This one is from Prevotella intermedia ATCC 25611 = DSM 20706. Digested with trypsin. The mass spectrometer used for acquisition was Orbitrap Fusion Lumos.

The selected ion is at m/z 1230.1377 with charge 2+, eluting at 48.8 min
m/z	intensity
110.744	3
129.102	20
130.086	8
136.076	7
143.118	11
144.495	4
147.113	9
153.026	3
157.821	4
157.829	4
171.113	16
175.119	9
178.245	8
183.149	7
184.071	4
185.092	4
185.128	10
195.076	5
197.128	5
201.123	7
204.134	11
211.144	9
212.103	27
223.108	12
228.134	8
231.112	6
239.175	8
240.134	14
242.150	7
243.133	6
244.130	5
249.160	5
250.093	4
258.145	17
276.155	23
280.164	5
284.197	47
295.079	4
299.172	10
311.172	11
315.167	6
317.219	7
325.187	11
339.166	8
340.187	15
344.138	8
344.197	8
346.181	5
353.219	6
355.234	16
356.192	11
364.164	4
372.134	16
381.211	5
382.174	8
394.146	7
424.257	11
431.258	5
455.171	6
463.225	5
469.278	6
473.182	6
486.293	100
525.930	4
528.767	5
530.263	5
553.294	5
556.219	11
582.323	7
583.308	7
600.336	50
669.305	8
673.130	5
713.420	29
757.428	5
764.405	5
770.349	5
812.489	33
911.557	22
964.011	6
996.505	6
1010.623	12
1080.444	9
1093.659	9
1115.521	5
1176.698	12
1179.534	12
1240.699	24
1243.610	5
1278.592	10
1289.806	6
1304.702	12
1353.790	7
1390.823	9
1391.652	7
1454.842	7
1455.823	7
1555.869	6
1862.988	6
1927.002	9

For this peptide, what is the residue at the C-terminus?
Residue: lysine (K).

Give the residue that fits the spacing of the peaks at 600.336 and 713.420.
The residue mass of leucine or isoleucine (L/I) is 113.084, which matches the gap of 113.084.

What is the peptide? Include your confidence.
GIIANPNC(cam)TTIM(ox)M(ox)VVVLNPIEK 0.99

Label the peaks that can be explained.
486.29 (y4) | 600.34 (y5) | 284.20 (b3) | 812.49 (y7) | 713.42 (y6) | 1240.70 (y11-CH4SO) | 276.16 (y2) | 911.56 (y8) | 129.10 (y1-H2O) | 258.15 (y2-H2O) | 372.13 (int PNC(cam)) | 171.11 (b2) | 355.23 (b4) | 340.19 (int PIE) | 1304.70 (y11) | 1010.62 (y9) | 424.26 (int VLNP) | 325.19 (int LNP) | 143.12 (a2) | 299.17 (int IAN) | 1927.00 (y17-CH4SO) | 1093.66 (y10-CH4SO) | 147.11 (y1) | 130.09 (y1-NH3) | 583.31 (y5-NH3) | 1353.79 (y12-CH4SO) | 394.15 (int M(ox)M(ox)V) | 582.32 (y5-H2O) | 1555.87 (y14-CH4SO) | 473.18 (int PNC(cam)T) | 469.28 (b5) | 463.23 (int TTIM(ox)) | 346.18 (int M(ox)VV)

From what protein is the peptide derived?
Aspartate-semialdehyde dehydrogenase (asd, A0AAD1BHK0), residues 135 to 156.

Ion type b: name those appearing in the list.
b2, b3, b4 and b5.